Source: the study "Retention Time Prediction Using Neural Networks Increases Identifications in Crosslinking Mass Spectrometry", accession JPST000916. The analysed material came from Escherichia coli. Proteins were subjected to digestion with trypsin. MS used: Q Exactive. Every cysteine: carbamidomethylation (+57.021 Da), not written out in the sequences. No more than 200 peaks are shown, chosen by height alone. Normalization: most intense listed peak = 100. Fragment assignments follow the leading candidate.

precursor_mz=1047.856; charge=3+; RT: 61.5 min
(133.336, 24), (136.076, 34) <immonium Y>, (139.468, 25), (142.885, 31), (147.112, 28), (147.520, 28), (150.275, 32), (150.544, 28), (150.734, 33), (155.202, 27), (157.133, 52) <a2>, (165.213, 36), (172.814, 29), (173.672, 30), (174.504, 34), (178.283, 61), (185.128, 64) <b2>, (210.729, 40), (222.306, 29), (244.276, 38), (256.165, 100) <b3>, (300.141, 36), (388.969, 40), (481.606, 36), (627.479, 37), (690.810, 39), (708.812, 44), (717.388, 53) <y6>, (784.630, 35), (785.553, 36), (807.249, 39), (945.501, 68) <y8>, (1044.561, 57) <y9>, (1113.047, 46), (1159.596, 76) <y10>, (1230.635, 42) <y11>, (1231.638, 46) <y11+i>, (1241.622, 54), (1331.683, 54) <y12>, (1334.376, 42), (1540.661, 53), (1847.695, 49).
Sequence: ALAAGYNPQTHPDDIVFTADVIDQATLER
Probability correct: 90%
Not ruled out: none in contention
PTMs: none; Elemental formula: C138H213N37O47; Explained intensity: 36%; Bond coverage: 8 of 28; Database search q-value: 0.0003; Protein's organism: Escherichia coli; Measured neutral mass: 3140.546 Da; Order taken from the database: A1-L2, A4-F17, I22-D23, Q24-R29